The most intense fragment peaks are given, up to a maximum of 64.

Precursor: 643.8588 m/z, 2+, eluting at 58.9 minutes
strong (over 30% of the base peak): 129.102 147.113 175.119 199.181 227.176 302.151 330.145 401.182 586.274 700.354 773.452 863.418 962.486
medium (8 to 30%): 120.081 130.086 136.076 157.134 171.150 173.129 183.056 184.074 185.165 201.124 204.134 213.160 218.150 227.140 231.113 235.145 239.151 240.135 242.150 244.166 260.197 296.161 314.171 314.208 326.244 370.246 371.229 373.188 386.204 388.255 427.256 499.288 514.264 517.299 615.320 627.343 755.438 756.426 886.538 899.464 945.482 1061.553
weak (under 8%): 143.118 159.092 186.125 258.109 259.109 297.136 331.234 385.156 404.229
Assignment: [Gln->pyro-Glu]-QFAAIQKEQLK
Match confidence: high
Elemental formula: C59H95N15O17
Theoretical neutral mass: 1285.7030 Da
Precursor mass error: +0.0 ppm
Matched intensity: 43%
Taxon: Homo sapiens
Neutral mass: 1285.703 Da
Stretches of unproven order: Q1-F2, Q6-K7
Fragment annotation: 120.081 immonium F; 129.102 y1-H2O; 130.086 y1-NH3; 147.113 y1; 231.113 a2; 259.109 b2; 260.197 y2; 302.151 a3; 330.145 b3; 370.246 y3-H2O; 371.229 y3-NH3; 373.188 a4; 386.204 int QKE; 388.255 y3; 401.182 b4; 499.288 y4-H2O; 514.264 b5; 517.299 y4; 755.438 y6-H2O; 756.426 y6-NH3; 773.452 y6; 886.538 y7; 899.464 b8

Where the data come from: The sample under study is from Homo sapiens. The proteins had been digested by trypsin. Fragmentation | HCD.